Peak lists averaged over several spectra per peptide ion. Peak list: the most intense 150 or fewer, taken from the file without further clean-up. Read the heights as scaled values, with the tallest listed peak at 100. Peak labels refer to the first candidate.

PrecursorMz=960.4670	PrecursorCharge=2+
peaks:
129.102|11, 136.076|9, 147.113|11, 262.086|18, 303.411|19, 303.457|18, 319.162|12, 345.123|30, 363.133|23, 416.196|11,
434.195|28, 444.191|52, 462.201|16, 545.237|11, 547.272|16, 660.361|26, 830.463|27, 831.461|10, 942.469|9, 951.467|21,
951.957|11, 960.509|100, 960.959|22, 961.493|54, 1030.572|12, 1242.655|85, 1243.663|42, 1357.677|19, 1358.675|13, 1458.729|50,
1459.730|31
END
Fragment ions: 147.113 is y1 | 319.162 is y3 | 547.272 is y5 | 660.361 is y6 | 830.463 is y8 | 1030.572 is y10 | 1242.655 is y12 | 1357.677 is y13 | 1458.729 is y14 | 262.086 is b3 | 363.133 is b4 | 462.201 is b5 | 129.102 is y1-H2O | 345.123 is b4-H2O | 444.191 is b5-H2O | 545.237 is b6-H2O | 951.467 is p-H2O++ | 951.957 is p-NH3++ | 831.461 is y8 13C | 1243.663 is y12 13C | 1358.675 is y13 13C | 1459.730 is y14 13C
Peptide: GGM(+15.99)TVTDPDSIGILIDGDK 99%
Modified residues: oxidation on M3
Formula: C80H134N20O32S
Explained intensity: 67%
Order not shown by the fragments: G1-M3, P8-D9, S10-I11, G12-I13, I15-D16, G17-D18

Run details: The sample analysed here came from Escherichia coli. Fragmentation = HCD.